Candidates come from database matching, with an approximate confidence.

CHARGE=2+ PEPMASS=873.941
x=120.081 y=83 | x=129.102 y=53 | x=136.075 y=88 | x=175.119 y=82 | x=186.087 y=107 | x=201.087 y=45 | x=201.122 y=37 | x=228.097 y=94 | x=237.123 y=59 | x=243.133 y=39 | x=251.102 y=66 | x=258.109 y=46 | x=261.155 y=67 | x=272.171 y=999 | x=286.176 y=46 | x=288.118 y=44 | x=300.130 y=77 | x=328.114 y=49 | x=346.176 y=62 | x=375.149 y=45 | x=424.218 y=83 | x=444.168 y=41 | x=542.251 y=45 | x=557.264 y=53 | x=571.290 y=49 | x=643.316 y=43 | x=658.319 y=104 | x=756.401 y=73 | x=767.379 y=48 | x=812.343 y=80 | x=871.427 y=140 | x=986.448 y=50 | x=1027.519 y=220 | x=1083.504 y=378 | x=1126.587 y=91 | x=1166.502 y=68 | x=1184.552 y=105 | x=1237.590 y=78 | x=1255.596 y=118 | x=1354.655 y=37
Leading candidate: YSIEQVGVNVSFYGGK
Conf.: 99%
Modified residues: none
Chemical formula: C80H119N19O25
Monoisotopic mass: 1745.8625 Da
Bond coverage: 8 of 15
Observed mass: 1745.867 Da
Residues whose order the peaks leave open: Y1-S2, I3-Q5, G7-V8, N9-V10, G14-K16
Ions assigned: immonium F = 120.081 | y1-H2O = 129.102 | immonium Y = 136.075 | b2 = 251.102 | y3 = 261.155 | b3-H2O = 346.176 | y4 = 424.218 | y5 = 571.290 | y6 = 658.319 | y8 = 871.427 | y10 = 1027.519 | y11 = 1126.587

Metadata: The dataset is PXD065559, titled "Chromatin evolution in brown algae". The study surveys histone post-translational modifications across brown algae and an outgroup to trace chromatin evolution. Histones from fertile gametophytes of several species were profiled by mass spectrometry to identify modifications, alongside ChIP-seq and RNA-seq. Sample details: organism: Undaria pinnatifida; medium: Provasoli enriched seawater; extract: acid-extracted histones, in-gel trypsin digest; method: Orbitrap Astral, data-dependent acquisition. Protein digestion was performed with trypsin. Fragmented using HCD.